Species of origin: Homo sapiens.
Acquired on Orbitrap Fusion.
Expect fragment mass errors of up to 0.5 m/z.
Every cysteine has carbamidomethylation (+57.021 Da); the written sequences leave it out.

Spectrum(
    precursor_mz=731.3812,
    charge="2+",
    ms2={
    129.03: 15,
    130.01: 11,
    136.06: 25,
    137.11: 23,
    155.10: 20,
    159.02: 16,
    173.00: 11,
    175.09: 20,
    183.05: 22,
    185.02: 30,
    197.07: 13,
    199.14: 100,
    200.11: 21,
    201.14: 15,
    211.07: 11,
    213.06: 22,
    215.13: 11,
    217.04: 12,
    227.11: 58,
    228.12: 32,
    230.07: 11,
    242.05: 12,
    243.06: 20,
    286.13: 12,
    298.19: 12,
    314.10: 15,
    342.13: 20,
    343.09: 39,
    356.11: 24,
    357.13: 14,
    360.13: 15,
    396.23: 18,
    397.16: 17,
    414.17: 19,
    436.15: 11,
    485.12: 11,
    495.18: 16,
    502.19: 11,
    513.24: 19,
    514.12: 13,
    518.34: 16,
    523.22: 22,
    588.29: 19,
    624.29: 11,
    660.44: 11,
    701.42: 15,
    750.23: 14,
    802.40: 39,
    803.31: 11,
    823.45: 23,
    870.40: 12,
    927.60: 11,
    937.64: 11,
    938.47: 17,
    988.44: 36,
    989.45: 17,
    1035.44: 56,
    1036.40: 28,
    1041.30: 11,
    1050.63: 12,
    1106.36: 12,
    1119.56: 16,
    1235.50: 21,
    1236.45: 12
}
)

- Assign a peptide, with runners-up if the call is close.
  ILEAPDFYVQMK(+8)
Estimated confidence: confident

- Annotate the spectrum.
  y1 at 155.10 | y2 at 286.13 | y3 at 414.17 | y4 at 513.24 | y6 at 823.45 | y7 at 938.47 | y8 at 1035.44 | y8++ at 518.34 | y9 at 1106.36 | y10 at 1235.50 | b2 at 227.11 | b3 at 356.11 | y3-H2O at 396.23 | y4-H2O at 495.18 | a2 at 199.14 | immonium Y at 136.06 | y8 isotope at 1036.40 | y10 isotope at 1236.45

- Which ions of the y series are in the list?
  y1, y2, y3, y4, y6, y7, y8, y9 and y10.